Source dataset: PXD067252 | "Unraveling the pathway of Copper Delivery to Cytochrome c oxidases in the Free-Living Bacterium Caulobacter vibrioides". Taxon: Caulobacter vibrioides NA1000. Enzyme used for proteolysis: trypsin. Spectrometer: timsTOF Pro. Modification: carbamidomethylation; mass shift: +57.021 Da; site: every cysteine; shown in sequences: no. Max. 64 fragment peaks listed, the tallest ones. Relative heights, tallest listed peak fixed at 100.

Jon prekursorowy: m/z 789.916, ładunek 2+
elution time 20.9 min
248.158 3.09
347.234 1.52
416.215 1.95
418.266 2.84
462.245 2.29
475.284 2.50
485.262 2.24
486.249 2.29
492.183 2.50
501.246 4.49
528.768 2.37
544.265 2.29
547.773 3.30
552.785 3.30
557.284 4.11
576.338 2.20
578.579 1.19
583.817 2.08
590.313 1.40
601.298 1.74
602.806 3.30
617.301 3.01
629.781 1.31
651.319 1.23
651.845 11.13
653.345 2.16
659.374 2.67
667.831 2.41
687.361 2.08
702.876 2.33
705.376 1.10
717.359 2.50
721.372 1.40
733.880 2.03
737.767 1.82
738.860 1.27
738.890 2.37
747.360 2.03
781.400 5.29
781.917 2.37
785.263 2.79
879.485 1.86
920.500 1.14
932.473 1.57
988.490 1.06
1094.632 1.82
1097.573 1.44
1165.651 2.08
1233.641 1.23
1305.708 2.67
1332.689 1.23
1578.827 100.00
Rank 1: LYHAFNKETGAVTK
Estimated confidence: 0.99
Mods: none
Formula: C72H111N19O21
Monoisotopic mass: 1577.8202 Da
Share of listed intensity explained: 62%
Bonds covered: 7 of 13
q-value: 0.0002
Protein match: Ribonucleoside-diphosphate reductase subunit beta (CCNA_00261, A0A0H3C4U9)
Residues: 211-224
Species: Caulobacter vibrioides
Observed mass: 1577.817 Da
Order taken from the database: L1-Y2, H3-K7, T13-K14
Explained peaks:
248.158  y(2)
347.234  y(3)
418.266  y(4)
475.284  y(5)
576.338  y(6)
705.376  y(7)
651.845  y(12)^2
552.785  b(9)^2
687.361  y(7)-18
544.265  b(9)-17^2
781.400  prec-17^2
1578.827  prec